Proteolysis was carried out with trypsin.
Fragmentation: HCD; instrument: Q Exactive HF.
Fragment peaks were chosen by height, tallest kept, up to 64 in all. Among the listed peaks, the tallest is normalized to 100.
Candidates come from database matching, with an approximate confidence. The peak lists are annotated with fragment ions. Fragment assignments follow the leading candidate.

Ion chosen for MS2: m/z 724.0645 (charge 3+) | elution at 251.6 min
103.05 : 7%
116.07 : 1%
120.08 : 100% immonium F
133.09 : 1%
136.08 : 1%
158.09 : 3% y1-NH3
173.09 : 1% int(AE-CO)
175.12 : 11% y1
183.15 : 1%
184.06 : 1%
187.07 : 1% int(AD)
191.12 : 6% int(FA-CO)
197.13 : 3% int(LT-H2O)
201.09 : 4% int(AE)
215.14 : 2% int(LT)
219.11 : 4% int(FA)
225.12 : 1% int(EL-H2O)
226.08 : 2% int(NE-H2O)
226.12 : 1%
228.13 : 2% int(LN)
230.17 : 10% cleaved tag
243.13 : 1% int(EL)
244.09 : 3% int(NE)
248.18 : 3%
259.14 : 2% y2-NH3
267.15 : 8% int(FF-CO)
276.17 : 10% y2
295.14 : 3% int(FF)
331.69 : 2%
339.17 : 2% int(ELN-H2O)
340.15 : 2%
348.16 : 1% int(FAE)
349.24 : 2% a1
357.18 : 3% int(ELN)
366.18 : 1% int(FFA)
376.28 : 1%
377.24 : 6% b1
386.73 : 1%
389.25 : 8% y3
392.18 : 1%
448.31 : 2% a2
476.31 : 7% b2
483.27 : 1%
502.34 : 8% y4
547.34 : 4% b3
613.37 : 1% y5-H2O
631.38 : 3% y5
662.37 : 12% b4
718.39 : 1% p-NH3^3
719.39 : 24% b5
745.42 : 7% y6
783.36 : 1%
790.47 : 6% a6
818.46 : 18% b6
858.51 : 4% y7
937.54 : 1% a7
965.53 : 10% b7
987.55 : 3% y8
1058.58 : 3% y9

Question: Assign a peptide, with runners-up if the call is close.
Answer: [+229.1629]-FVADGVFFAELNELLTR
P(correct): 0.99